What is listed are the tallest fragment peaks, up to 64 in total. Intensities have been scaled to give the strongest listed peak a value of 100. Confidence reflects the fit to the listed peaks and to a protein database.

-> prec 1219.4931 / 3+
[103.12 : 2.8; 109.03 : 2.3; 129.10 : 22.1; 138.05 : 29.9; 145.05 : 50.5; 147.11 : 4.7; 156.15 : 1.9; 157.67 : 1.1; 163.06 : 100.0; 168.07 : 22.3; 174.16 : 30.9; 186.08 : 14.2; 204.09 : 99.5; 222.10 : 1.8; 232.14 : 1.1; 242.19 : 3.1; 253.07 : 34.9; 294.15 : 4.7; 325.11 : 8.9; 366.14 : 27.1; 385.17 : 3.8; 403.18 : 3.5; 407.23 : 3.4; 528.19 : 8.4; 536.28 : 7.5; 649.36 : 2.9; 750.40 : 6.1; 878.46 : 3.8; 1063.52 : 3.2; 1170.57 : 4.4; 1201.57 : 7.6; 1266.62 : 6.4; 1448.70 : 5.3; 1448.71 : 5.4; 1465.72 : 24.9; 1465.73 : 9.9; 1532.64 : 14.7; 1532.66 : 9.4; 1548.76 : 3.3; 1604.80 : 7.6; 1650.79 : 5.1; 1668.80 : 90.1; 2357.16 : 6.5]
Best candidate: DSTVAN[+2188.7398]QTLELM[+15.9949]K with an M+2 precursor, probability 90%
Chemical formula: C142H240N18O89S; Cleavages seen: 7 of 12; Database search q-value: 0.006; Observed mass: 3655.457 Da (M+2 peak); Order not fixed by the main ion series: D1-V4, A5-N6, M12-K13
Peak assignments:
y2 294.15
y3 407.23
y4 536.28
y5 649.36
y6 750.40
y7 878.46
y9 1063.52
b4 403.18
y1-H2O 129.10
b4-H2O 385.17
HexNAc fragment 138.05
HexNAc-2H2O 168.07
HexNAc-H2O 186.08
HexNAc 204.09
HexHexNAc 366.14
Hex2HexNAc 528.19
Y0 1465.72
Y1 1668.80

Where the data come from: Enzyme used for proteolysis: trypsin.